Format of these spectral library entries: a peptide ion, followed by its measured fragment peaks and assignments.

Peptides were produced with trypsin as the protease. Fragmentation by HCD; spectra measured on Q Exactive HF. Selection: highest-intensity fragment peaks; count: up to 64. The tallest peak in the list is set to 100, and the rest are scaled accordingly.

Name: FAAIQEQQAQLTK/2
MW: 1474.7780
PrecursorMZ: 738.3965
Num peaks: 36
101.071 20 imm(Q)
120.081 85 imm(F)
129.102 26 y1-18
130.086 7 y1-17
136.076 20
147.113 23 y1
157.134 38 int. AI-28
175.118 6
185.128 8 int. AI
191.118 38 a2
200.103 8 int. QA
201.123 9
219.113 93 b2
233.165 42
240.097 9 int. QE-18
242.149 9 int. IQ
248.160 31 y2
258.108 6 int. QE
261.158 20
290.150 100 b3
313.186 9 int. AIQ
361.244 8 y3
375.235 21
386.166 8 int. QEQ
489.304 34 y4
528.274 7 y9-18^2
560.338 19 y5
671.373 9 y6-17
816.451 8 y7
830.476 9
928.486 8 y8-17
945.495 34 y8
1056.523 23 y9-17
1073.554 42 y9
1186.626 9 y10
1215.613 8
Est. probability: 0.99

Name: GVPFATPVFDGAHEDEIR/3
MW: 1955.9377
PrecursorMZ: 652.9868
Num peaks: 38
102.055 5 imm(E)
120.081 37 imm(F)
129.102 48 a2
133.086 38
136.075 18
159.091 5
169.133 23 int. VP-28
175.119 20 y1
177.111 10
197.128 18 int. VP
199.107 5 int. TP
217.133 83 int. PF-28
219.111 6 int. FA
245.128 44 int. PF
285.008 6
288.203 22 y2
316.167 31 int. PFA
355.067 24
373.187 7
399.689 9 y6^2
417.211 21 int. PFAT
463.720 9 y8^2
532.270 8 y4
594.766 23 y10^2
600.955 10 y16^3
644.307 6 y11^2
661.317 6 y5
692.825 100 y12^2
743.349 24 y13^2
778.870 10 y14^2
779.363 18
798.364 10 y6
852.404 9 y15^2
926.425 28 y8
1041.451 16 y9
1042.470 7
1188.516 24 y10
1384.636 10 y12
Est. probability: 0.99